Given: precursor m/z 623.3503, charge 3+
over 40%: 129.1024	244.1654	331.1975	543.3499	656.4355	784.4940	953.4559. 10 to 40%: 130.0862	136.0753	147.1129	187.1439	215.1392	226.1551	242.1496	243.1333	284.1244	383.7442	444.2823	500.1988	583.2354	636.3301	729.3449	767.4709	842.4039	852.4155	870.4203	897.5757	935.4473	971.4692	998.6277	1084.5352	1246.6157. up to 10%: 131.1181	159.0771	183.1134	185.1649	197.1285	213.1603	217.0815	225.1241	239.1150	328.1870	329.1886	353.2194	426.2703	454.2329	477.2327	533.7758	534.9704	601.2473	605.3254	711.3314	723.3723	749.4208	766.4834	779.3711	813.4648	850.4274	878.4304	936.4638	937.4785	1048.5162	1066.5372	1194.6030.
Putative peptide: ELKPGESETLQLVLSPK
Confidence in the match: confident, 99%
Chemical formula: C83H142N20O28
Precursor error: -0.6 ppm
Explained intensity: 80%
Cleavages seen: 10 of 16
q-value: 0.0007
Taxon: Flavobacterium johnsoniae
Precursor neutral mass: 1867.029 Da
Stretches of unproven order: E1-L2, K3-E8
Fragment assignments: 129.1024 y1-H2O | 130.0862 y1-NH3 | 147.1129 y1 | 185.1649 int. LV-CO | 213.1603 int. LV | 215.1392 a2 | 217.0815 int. ES | 225.1241 b2-H2O | 226.1551 y2-H2O | 242.1496 int. LQ | 243.1333 b2 | 244.1654 y2 | 284.1244 int. PGE | 331.1975 y3 | 353.2194 b3-H2O | 383.7442 y7-H2O++ | 426.2703 y4-H2O | 444.2823 y4 | 477.2327 b9-H2O++ | 500.1988 int. PGESE | 533.7758 b10-H2O++ | 543.3499 y5 | 601.2473 int. PGESET | 636.3301 b6-H2O | 656.4355 y6 | 723.3723 b7-H2O | 766.4834 y7-H2O | 767.4709 y7-NH3 | 784.4940 y7 | 813.4648 y15++ | 852.4155 b8-H2O | 870.4203 b8 | 897.5757 y8 | 953.4559 b9-H2O | 971.4692 b9 | 998.6277 y9 | 1066.5372 b10-H2O | 1194.6030 b11-H2O

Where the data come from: Sampled organism(s): Flavobacterium johnsoniae. The sample: strain: CJ1827 (streptomycin-resistant derivative of ATCC 17061); material: cell lysate; medium: Casitone Yeast Extract (CYE); extract: anti-GFP co-immunoprecipitation after DSSO cross-linking. The digest was prepared with trypsin. The mass spectrometer was Q Exactive Plus. The peak lists were processed by MaxQuant, which moves fragments of known charge to their 1+ m/z.